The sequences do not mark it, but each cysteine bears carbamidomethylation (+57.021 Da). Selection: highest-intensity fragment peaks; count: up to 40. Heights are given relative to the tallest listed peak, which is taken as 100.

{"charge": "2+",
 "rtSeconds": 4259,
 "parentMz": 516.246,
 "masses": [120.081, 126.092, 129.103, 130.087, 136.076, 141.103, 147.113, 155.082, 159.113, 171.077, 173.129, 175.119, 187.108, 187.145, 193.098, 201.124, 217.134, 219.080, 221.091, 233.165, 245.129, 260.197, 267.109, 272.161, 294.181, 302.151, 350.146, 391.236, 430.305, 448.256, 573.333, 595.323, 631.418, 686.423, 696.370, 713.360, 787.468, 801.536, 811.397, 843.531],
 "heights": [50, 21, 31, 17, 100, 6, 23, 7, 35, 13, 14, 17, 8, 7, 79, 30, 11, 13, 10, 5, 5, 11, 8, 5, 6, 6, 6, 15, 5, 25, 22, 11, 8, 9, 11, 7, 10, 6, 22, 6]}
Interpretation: GYDTFGPFK 99%
Molecular formula: C50H66N10O14 | Theoretical neutral mass: 1030.4760 Da | Bonds covered: 7 of 8
Peak labels: y1 at 147.11; y2 at 294.18; y3 at 391.24; y4 at 448.26; y5 at 595.32; y6 at 696.37; y7 at 811.40; b2 at 221.09; y1-H2O at 129.10; y1-NH3 at 130.09; a2 at 193.10; internal GP at 155.08; internal PF-CO at 217.13; internal PF at 245.13; internal FGP at 302.15; immonium F at 120.08; immonium Y at 136.08

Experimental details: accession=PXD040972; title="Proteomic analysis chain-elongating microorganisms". The sample: organism: Clostridium kluyveri-dominated enrichment culture; material: cell pellet; medium: mineral medium. The proteins had been digested by trypsin. Fragment spectra were generated by HCD and measured on Q Exactive.